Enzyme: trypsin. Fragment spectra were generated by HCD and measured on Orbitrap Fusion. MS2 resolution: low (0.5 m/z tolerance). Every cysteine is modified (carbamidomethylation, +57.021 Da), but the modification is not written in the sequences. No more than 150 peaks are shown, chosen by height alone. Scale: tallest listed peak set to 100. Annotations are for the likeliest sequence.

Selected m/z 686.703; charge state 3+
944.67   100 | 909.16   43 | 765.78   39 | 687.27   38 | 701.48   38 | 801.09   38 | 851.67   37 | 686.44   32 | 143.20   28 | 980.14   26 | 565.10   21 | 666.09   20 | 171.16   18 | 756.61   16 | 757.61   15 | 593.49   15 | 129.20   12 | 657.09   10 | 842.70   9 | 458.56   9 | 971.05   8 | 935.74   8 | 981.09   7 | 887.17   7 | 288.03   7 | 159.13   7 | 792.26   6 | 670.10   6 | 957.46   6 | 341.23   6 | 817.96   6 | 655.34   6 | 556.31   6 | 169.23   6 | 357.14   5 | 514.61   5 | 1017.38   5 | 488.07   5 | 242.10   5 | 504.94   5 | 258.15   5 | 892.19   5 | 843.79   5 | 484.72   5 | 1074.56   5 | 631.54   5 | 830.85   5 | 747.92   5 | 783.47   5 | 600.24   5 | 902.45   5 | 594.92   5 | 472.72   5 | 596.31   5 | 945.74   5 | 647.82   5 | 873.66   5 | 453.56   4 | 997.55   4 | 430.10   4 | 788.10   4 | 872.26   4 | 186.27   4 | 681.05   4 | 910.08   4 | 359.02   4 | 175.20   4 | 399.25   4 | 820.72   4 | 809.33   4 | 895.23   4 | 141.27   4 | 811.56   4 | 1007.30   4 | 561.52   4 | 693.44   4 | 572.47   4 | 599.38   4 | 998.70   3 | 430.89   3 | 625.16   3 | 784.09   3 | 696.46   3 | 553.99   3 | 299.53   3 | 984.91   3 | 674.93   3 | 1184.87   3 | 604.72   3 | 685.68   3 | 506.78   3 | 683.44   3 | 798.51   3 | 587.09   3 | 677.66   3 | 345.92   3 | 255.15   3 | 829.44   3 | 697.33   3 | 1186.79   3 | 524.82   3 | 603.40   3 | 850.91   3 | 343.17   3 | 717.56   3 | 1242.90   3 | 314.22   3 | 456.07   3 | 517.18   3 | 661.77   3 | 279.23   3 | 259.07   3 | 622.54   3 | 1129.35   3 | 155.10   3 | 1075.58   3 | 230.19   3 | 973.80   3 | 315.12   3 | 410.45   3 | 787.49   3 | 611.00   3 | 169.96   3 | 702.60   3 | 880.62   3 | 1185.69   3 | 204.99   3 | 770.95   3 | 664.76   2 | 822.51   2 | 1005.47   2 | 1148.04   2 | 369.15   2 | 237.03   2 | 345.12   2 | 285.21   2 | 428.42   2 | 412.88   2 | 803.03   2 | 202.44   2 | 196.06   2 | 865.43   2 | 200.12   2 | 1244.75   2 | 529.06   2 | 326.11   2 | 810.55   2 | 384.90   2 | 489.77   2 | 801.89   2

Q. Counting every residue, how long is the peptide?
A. A total of 20 residues.

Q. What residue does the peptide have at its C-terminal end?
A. Arginine (R)

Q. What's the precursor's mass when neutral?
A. 2057.087 Da. Working: subtract the proton mass 1.00728 from the m/z, then multiply by 3.

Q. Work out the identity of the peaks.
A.
* 175.20 = y1
* 458.56 = y4
* 565.10 = y10++
* 666.09 = y12++
* 701.48 = y13++
* 765.78 = y14++
* 851.67 = y16++
* 909.16 = y17++
* 944.67 = y18++
* 980.14 = y19++
* 171.16 = b2
* 242.10 = b3
* 357.14 = b4
* 593.49 = b12++
* 756.61 = y14-H2O++
* 842.70 = y16-H2O++
* 143.20 = a2
* 657.09 = y12-H2O++ or b7
* 801.09 = y15++ or b16++

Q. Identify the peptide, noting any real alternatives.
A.
- VAADTAQASDRVSTQVVALR [99%]

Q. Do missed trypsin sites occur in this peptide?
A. The enzyme failed to cut after R11, giving a count of 1.